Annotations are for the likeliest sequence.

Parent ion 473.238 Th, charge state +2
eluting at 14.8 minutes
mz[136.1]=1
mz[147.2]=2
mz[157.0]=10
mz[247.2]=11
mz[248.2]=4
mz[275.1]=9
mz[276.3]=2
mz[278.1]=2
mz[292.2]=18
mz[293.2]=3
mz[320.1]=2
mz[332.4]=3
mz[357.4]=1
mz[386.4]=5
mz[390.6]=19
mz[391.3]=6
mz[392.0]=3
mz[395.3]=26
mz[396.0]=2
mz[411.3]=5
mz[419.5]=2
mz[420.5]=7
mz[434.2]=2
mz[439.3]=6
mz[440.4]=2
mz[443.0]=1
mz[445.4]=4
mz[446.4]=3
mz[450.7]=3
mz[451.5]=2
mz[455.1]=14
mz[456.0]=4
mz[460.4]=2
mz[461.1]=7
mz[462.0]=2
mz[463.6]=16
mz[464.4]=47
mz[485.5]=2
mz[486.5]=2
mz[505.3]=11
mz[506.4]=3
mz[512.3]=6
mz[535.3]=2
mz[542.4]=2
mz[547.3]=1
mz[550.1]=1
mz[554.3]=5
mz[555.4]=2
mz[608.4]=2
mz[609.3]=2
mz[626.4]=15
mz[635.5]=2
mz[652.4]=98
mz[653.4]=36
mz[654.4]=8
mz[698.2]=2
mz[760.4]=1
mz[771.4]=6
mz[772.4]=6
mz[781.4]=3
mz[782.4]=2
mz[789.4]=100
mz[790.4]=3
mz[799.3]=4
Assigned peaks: y1 (147.2); y3 (411.3); y4 (512.3); y5 (626.4); y6 (789.4); y6++ (395.3); b2 (157.0); b3 (320.1); b4 (434.2); b5 (535.3); b6 (698.2); b7 (799.3); y5-NH3 (609.3); y6-NH3 (772.4); b7-H2O (781.4); a3 (292.2); precursor-H2O++ (464.4); y6 isotope (790.4)
Call: GVYNTYTK
Est. probability: 99%
PTMs: none
Molecular formula: C43H64N10O14
Backbone bonds with an ion: 6 of 7
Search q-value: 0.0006
Measured neutral mass: 944.461 Da

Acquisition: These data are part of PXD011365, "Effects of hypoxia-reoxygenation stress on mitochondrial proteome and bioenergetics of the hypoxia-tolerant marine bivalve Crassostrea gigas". The sample was sourced from Magallana gigas. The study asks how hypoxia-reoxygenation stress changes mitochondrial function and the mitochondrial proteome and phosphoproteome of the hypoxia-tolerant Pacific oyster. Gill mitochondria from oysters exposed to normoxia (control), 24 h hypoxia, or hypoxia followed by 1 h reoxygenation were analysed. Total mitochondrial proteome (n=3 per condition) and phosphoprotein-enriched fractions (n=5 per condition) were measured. Experimental condition: material: gill mitochondria. The sample was digested using trypsin. Peptide fragmentation: CID. Fragment m/z values are accurate only to about 0.5.